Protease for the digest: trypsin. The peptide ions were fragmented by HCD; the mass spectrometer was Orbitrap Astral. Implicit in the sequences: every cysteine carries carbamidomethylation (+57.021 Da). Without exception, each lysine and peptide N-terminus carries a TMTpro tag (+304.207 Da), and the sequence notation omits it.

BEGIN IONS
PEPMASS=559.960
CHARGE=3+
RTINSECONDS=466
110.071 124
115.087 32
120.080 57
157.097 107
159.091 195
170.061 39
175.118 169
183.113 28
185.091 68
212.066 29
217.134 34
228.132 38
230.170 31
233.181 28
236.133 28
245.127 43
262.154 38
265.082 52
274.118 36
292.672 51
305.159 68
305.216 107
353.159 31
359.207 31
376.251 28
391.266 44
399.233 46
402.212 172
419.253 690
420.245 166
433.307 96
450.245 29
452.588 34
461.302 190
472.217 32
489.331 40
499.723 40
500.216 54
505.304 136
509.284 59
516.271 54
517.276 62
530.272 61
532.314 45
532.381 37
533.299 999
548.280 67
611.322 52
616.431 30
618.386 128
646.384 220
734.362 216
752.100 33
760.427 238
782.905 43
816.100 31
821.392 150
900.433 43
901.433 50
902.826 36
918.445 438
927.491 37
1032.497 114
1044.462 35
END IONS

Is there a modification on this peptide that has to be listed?
No, nothing to report.

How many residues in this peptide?
A total of 11 residues.

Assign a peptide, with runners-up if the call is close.
NNLNPSWEPFR 99%

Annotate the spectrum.
m/z 120.080: imm. F
m/z 157.097: int. PS-CO
m/z 159.091: imm. W
m/z 175.118: y1
m/z 185.091: int. PS
m/z 217.134: int. PF-CO
m/z 228.132: int. NL
m/z 245.127: int. PF
m/z 274.118: int. SW
m/z 305.159: y2-NH3
m/z 305.216: tag ion
m/z 391.266: a1
m/z 402.212: y3-NH3
m/z 419.253: b1
m/z 500.216: int. PSWE
m/z 505.304: a2
m/z 516.271: b2-NH3
m/z 530.272: y4-H2O
m/z 533.299: b2
m/z 548.280: y4
m/z 618.386: a3
m/z 646.384: b3
m/z 734.362: y5
m/z 760.427: b4
m/z 821.392: y6
m/z 900.433: y7-H2O
m/z 918.445: y7
m/z 927.491: b6-NH3
m/z 1032.497: y8

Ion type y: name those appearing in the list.
y1, y4, y5, y6, y7 and y8.

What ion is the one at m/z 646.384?
m/z: 646.384 | Ion: b3 | Description: the first 3 residues (NNL), charge 1+

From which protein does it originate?
Copine-6 (CPNE6, O95741), residues 198 to 208.

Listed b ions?
b1, b2, b3 and b4.